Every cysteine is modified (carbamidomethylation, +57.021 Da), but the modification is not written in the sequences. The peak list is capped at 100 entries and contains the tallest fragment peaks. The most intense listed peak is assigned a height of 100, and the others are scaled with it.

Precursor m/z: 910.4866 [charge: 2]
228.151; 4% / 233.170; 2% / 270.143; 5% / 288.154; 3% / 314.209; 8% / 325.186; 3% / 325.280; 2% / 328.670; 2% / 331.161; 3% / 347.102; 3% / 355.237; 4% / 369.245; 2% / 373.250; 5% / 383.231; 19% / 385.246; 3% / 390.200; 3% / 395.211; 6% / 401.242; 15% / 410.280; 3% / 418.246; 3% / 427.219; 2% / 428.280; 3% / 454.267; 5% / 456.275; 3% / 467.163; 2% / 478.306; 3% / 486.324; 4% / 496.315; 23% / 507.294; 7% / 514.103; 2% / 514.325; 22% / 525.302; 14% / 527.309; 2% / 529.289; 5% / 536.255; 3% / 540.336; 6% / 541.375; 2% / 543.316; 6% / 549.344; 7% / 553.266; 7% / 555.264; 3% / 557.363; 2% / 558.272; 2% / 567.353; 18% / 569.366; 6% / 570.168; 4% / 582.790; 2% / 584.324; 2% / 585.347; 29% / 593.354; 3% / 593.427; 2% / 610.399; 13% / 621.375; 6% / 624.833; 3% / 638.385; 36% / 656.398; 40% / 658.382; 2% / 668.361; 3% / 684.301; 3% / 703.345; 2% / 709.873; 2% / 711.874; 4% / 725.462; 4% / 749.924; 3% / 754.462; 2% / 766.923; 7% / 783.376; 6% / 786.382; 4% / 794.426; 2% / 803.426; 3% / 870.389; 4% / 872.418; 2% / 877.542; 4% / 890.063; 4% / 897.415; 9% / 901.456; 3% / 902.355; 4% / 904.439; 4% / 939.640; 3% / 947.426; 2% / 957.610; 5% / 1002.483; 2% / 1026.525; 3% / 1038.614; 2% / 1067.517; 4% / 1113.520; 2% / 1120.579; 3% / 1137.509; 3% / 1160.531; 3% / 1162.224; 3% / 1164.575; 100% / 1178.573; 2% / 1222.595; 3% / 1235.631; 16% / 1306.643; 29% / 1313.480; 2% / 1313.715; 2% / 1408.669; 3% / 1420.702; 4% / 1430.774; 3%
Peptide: SISLIAAPGLNVMYGDAK, probability 0.99
Calculated monoisotopic mass: 1818.9550 Da
Precursor mass error: +2.0 ppm
Share of listed intensity explained: 56%
Source protein: Peptidase S45, penicillin amidase (Fjoh_0502, A5FMN7)
Taxon: Flavobacterium johnsoniae
Order not fixed by the main ion series: S1-S3, G9-L10, G15-K18
Interpreted peaks: 390.200 y4, 553.266 y5, 684.301 y6, 783.376 y7, 897.415 y8, 1067.517 y10, 1164.575 y11, 582.790 y11++, 1235.631 y12, 1306.643 y13, 766.923 y15++, 288.154 b3, 401.242 b4, 514.325 b5, 656.398 b7, 1430.774 b14, 270.143 b3-H2O, 383.231 b4-H2O, 496.315 b5-H2O, 567.353 b6-H2O, 638.385 b7-H2O, 314.209 int(ISL), 385.246 int(SLIA), 467.163 int(MYGD)

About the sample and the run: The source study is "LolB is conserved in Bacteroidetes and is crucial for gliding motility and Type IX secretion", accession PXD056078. The sample under study is from Flavobacterium johnsoniae. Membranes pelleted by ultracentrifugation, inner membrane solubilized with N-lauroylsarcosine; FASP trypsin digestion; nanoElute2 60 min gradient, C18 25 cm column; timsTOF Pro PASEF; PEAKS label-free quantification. Enzyme used for proteolysis: trypsin. Instrument: timsTOF Pro.